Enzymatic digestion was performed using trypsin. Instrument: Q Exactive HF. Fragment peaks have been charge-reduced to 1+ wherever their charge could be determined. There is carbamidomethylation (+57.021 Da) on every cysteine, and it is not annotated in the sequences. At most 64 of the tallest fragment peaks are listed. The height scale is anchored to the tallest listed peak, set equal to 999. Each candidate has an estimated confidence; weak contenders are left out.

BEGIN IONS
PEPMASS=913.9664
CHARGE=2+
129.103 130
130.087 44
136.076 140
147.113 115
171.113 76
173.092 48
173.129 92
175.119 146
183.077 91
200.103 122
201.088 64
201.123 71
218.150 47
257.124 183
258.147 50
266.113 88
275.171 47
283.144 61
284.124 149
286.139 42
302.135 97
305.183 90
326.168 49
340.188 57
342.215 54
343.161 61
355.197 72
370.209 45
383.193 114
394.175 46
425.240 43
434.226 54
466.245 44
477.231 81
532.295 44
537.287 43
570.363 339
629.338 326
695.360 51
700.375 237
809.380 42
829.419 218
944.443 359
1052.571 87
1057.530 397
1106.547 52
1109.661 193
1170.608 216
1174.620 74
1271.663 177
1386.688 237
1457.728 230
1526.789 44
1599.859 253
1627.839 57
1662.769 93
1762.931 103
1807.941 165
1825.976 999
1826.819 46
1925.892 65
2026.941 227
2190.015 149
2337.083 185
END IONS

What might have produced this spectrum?
AQGLADTLLDEAPSAGAAR (99%)

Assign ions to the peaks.
175.119 = y1; 183.077 = b2-NH3; 200.103 = b2; 257.124 = b3; 342.215 = a4; 370.209 = b4; 629.338 = y7; 700.375 = y8; 829.419 = y9; 944.443 = y10; 1057.530 = y11; 1170.608 = y12; 1271.663 = y13; 1386.688 = y14; 1457.728 = y15; 1627.839 = y17

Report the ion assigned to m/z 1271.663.
Peak at m/z 1271.663, assigned y13: the last 13 residues (TLLDEAPSAGAAR), charge 1+.

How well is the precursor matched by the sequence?
The theoretical value, m/z 913.9658, yields a relative error of +0.7 ppm.